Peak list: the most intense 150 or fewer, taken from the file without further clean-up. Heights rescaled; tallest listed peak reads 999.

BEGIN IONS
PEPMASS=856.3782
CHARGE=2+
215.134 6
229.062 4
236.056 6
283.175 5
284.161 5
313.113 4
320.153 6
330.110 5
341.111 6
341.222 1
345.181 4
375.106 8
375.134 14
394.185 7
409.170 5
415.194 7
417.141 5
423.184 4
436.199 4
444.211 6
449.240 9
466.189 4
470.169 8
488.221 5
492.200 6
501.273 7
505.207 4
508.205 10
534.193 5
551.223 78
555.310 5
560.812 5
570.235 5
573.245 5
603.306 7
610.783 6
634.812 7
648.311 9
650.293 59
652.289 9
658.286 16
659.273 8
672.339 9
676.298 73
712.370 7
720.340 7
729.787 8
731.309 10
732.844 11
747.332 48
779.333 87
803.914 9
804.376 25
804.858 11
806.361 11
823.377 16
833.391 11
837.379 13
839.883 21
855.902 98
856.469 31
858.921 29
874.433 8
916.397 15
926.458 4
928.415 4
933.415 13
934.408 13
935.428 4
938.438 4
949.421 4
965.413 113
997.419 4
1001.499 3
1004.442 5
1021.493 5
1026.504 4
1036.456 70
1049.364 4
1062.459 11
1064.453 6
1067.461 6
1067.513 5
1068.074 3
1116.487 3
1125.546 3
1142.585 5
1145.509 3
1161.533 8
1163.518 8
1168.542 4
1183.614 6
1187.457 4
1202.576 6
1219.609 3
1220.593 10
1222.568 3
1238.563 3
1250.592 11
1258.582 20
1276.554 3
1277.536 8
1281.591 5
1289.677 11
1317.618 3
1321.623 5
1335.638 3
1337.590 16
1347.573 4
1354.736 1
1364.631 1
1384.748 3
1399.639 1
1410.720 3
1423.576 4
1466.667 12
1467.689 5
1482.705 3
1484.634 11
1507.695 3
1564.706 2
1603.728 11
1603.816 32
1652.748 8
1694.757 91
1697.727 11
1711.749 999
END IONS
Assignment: MNESK(hib)AWEVDTC(cam)R (confidence 0.90)
Mods: hydroxyisobutyrylation on K5 and carbamidomethylation on C12; Elemental formula: C70H110N20O26S2; Bonds covered: 9 of 12; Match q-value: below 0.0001; From protein: Coatomer subunit alpha (Copa, Q8CIE6)
Labelled peaks: precursor = 1711.749, y(7) = 965.413, y(6) = 779.333, y(4) = 551.223, b(5) = 676.298, y(8) = 1036.456, y(5) = 650.293, b(6) = 747.332, b(5)-H2O = 658.286, b(7)-NH3 = 916.397, b(3) = 375.134, b(7) = 933.415, y(11) = 1466.667, y(9) = 1250.592, b(8) = 1062.459, b(5)-NH3 = 659.273, b(9) = 1161.533, y(4)-NH3 = 534.193, b(2)-NH3 = 229.062, y(3) = 436.199, b(10) = 1276.554

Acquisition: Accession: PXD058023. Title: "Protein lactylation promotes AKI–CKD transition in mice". This sample is of Mus musculus origin. Digestion of the proteins employed trypsin. Instrument for these spectra: timsTOF Pro. Processing: isotope clusters collapsed and converted to charge 1; other peaks left as measured.